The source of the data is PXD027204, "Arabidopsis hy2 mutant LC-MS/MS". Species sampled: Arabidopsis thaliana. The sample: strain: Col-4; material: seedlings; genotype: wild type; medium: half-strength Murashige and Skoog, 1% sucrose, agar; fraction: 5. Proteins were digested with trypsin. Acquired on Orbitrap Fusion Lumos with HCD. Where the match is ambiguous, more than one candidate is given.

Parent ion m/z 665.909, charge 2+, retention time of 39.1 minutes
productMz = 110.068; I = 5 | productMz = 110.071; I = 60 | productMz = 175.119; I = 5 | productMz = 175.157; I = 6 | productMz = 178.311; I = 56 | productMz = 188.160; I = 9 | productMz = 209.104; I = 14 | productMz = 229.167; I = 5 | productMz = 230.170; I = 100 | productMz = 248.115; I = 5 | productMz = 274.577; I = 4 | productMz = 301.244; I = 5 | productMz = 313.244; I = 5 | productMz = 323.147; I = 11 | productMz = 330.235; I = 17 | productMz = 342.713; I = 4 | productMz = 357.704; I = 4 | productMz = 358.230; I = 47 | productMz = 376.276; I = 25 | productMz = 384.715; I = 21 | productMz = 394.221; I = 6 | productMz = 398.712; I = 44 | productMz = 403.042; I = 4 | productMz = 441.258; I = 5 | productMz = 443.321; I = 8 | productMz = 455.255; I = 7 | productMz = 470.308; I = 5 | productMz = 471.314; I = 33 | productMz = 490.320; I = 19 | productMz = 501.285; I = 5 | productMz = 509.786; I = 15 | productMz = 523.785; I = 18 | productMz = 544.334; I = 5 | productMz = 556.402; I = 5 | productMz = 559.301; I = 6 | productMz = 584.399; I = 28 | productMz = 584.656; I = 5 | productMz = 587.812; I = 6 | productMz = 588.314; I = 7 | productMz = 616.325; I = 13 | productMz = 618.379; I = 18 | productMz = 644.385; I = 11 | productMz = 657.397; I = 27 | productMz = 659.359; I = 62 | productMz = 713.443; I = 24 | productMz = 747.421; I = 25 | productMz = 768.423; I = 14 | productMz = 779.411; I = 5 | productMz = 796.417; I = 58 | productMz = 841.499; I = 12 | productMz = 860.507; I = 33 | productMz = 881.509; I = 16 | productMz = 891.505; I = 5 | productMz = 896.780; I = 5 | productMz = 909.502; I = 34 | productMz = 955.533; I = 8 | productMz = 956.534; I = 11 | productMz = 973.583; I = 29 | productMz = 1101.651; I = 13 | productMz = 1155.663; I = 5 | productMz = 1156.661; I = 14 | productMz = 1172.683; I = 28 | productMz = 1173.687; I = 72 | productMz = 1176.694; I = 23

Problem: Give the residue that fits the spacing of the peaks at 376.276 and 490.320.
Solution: The gap amounts to 114.044; the matching residue is asparagine (N) at residue mass 114.043.

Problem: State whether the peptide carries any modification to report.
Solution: Yes, record a TMT 6/10/11-plex tag on the N-terminus and a TMT 6/10/11-plex tag on K7.

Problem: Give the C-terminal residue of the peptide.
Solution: K, that is, lysine.

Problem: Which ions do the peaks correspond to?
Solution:
- y1 +K(tmt), 376.276
- y2 +N, 490.320
- y3 +Q, 618.379
- y4 +E, 747.421
- y5 +L, 860.507
- y6 +L, 973.583
- b1 +(tmt)-Q, 358.230
- b2 +L, 471.314
- b3 +L, 584.399
- b4 +E, 713.443
- b5 +Q, 841.499
- a1, 330.235
- a2, 443.321
- a3, 556.402
- parent-NH3++, 657.397
- whole tag, 230.170

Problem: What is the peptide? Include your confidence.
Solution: (tmt)-QLLEQNK(tmt) 99%

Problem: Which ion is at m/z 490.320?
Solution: Peak at m/z 490.320, assigned y2: the last 2 residues (NK), charge 1+.

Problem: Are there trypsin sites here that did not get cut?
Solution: Missed cleavages: none.